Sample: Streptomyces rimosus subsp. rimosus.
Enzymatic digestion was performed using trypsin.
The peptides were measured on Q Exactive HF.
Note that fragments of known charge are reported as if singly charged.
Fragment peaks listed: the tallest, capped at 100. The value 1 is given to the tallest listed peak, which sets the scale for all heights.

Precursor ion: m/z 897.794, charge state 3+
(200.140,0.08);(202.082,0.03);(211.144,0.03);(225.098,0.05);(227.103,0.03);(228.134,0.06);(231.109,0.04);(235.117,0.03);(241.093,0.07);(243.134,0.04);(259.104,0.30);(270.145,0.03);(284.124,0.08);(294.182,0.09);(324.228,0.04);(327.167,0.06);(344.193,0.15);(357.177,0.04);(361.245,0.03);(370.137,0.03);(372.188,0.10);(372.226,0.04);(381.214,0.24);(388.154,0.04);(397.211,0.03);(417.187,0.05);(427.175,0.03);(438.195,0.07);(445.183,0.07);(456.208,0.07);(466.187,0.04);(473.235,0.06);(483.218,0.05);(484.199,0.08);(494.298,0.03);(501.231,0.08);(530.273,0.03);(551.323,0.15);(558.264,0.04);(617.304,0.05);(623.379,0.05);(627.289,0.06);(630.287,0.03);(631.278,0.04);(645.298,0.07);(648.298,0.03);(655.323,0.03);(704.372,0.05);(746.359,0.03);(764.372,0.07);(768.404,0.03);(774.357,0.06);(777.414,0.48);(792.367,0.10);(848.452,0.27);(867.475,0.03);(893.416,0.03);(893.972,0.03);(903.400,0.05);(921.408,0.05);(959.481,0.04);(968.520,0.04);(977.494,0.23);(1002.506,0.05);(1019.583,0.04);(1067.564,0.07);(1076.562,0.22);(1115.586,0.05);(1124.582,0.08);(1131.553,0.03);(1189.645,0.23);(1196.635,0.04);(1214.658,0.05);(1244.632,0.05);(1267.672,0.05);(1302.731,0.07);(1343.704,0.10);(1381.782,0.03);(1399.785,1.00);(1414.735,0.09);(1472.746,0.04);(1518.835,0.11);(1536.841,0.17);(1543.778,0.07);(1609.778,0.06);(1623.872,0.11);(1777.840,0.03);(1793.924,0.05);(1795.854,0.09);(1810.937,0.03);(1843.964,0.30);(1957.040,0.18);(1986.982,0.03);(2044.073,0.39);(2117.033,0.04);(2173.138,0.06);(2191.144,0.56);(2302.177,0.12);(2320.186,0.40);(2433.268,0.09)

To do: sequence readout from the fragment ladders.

The precursor ion (m/z 897.794, charge 3+) has a neutral mass of 2690.360 Da.

y series read C-terminus first; origin at water plus a proton (19.018):
y2 294.182: +275.164 = perhaps F + K (order unknown)
y3 381.214: +87.032 = S
y4 494.298: +113.084 = L/I
y5 551.323: +57.025 = G
y7 777.414: +226.091 = perhaps E + P (order unknown)
y8 848.452: +71.038 = A
y9 977.494: +129.042 = E
y10 1076.562: +99.068 = V
y11 1189.645: +113.083 = L/I
y12 1302.731: +113.086 = L/I
y13 1399.785: +97.054 = P
y14 1536.841: +137.056 = H
y15 1623.872: +87.031 = S
y17 1843.964: +220.092 = perhaps G + Y (order unknown)
y18 1957.040: +113.076 = L/I
y19 2044.073: +87.033 = S
y20 2191.144: +147.071 = F
y21 2320.186: +129.042 = E
y22 2433.268: +113.082 = L/I
Delta (MH+ - last y): 258.10 = maybe E + E

In the b series, reading runs from the N-terminus and begins at a proton (1.007):
b? 259.104: +258.097 = maybe E + E
b? 372.188: +113.084 = L/I
b? 501.231: +129.043 = E
b? 648.298: +147.067 = F

Combined: {258.097}LEFSL{220.092}SHPLLVEA{226.091}GLS{275.164}. These steps give only the mass of each gap. Mass does not tell L from I, so L stands for either.

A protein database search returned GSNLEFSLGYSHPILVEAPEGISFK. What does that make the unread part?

GSN accounts for the 258.097 gap (calc. 258.096).
GY accounts for the 220.092 gap (calc. 220.085).
PE accounts for the 226.091 gap (calc. 226.095).
FK accounts for the 275.164 gap (calc. 275.163).
Peptide mass: 2690.359 Da (calculated).

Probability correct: 99%
Fragment assignments: y13 at 1399.785, y20 at 2191.144, y7 at 777.414, y21 at 2320.186, y19 at 2044.073, y17 at 1843.964, b3 at 259.104, y8 at 848.452, y3 at 381.214, y9 at 977.494, y11 at 1189.645, y10 at 1076.562, y18 at 1957.040, y14 at 1536.841, a4 at 344.193, y5 at 551.323, y21-H2O at 2302.177, y15 at 1623.872, y14-H2O at 1518.835, b4 at 372.188, y2 at 294.182, y22 at 2433.268, int. NL-CO at 200.140, b5-NH3 at 484.199, b5 at 501.231, int. PEG at 284.124, y12 at 1302.731, b3-H2O at 241.093, int. GYSH at 445.183, y20-H2O at 2173.138, int. NL at 228.134, a5 at 473.235, int. SH at 225.098, int. PILVEA at 623.379, b5-H2O at 483.218, b6-NH3 at 631.278, int. NLE at 357.177, y9-H2O at 959.481, int. LE at 243.134, a3 at 231.109, int. PIL at 324.228, b6 at 648.298, int. PI at 211.144, int. SN at 202.082, y13-H2O at 1381.782, int. PE at 227.103, y16^2 at 893.972, y4 at 494.298, int. HP at 235.117, int. VEAP at 397.211, y10-NH3^2 at 530.273, b6-H2O at 630.287